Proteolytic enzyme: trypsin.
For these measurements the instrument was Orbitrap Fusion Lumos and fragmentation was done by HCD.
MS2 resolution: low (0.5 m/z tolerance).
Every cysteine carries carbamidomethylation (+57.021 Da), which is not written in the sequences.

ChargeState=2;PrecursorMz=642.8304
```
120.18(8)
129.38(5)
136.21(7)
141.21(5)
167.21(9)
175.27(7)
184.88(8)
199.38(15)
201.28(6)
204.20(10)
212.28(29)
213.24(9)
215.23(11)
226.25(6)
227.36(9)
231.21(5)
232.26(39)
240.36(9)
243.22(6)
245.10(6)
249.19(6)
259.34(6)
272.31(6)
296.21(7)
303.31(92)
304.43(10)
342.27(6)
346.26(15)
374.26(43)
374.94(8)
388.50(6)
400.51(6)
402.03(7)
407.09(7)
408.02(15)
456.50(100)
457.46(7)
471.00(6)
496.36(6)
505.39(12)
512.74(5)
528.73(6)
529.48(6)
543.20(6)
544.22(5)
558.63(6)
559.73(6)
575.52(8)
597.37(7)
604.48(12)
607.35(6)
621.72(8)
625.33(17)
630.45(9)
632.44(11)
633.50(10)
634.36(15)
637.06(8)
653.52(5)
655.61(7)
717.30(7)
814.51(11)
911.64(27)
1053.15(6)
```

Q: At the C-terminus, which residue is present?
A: Arginine (R)

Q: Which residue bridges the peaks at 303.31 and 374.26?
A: The difference is 70.95, which corresponds to alanine (A), residue mass 71.04.

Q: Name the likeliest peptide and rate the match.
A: ACAAPPLVGWSR
Reliability: near certain, 99%
Runners-up: none found

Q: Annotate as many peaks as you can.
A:
175.27  y1
204.20  a2
232.26  b2
303.31  b3
346.26  a4
374.26  b4
408.02  y7++
456.50  y8++
505.39  y4
604.48  y5
653.52  a7
814.51  y7
911.64  y8

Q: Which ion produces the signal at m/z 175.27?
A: The peak at m/z 175.27 is the ion y1, which here means the last residue (R), charge 1+.